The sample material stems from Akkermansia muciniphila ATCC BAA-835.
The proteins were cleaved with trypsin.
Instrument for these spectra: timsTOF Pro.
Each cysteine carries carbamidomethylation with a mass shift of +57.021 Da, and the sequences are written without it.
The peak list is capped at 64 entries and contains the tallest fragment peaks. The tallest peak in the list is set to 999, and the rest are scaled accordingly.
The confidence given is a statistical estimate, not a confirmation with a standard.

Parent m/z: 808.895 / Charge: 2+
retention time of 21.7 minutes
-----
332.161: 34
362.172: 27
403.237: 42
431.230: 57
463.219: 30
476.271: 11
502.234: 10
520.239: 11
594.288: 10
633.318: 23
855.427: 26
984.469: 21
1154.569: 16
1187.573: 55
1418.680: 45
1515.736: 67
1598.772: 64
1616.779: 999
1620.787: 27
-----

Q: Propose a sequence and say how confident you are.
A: TPYTGIEFMTSELK
Certainty: high, 99%
Competing matches: none found

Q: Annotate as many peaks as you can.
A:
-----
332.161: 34 ?
362.172: 27 b3
403.237: 42 ?
431.230: 57 ?
463.219: 30 b4
476.271: 11 y4
502.234: 10 b5-H2O
520.239: 11 b5
594.288: 10 ?
633.318: 23 b6
855.427: 26 y7
984.469: 21 y8
1154.569: 16 y10
1187.573: 55 ?
1418.680: 45 y12
1515.736: 67 y13
1598.772: 64 ?
1616.779: 999 parent
1620.787: 27 ?
-----

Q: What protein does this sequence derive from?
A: Outer membrane autotransporter barrel domain protein (Amuc_0687, B2UPY9), residues 910 to 923.

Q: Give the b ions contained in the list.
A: b3, b4, b5 and b6.

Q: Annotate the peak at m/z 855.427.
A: It is y7 at m/z 855.427: the last 7 residues (FMTSELK), charge 1+.

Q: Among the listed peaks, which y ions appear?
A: y4, y7, y8, y10, y12 and y13.